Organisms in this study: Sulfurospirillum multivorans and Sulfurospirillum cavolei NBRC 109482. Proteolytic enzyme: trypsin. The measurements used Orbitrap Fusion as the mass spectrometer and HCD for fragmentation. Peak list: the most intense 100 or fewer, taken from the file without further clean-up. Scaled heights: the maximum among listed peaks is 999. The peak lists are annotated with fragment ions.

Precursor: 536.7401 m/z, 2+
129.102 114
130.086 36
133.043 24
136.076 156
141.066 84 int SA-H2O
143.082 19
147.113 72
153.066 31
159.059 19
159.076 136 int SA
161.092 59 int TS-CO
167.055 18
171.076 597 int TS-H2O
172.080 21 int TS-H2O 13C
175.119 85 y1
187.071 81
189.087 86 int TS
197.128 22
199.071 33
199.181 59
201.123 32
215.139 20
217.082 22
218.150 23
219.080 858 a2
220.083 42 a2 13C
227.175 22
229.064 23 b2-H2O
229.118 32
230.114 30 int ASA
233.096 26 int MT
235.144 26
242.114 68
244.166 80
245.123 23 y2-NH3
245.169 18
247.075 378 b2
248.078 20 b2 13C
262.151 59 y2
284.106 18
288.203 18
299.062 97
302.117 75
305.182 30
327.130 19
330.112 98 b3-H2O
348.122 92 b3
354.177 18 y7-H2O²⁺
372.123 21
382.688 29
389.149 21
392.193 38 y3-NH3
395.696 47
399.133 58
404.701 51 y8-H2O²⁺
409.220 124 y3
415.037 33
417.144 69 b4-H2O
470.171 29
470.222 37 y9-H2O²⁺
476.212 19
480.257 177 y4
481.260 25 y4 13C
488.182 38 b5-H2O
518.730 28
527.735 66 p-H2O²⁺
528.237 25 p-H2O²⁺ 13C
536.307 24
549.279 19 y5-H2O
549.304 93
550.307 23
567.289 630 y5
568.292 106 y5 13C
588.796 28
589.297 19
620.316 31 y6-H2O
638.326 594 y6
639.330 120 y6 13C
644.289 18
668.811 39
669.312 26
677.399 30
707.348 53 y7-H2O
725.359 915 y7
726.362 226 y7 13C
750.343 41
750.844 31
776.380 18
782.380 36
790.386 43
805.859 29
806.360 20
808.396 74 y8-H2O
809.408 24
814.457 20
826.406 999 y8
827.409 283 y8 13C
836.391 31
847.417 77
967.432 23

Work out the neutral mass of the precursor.
Computed: 1071.466 Da. Method: (m/z − 1.00728) × 2.

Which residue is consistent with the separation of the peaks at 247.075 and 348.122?
The two peaks differ by 101.047; this matches threonine (T), residue mass 101.048.

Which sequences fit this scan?
1. DMTSASAFSR: very high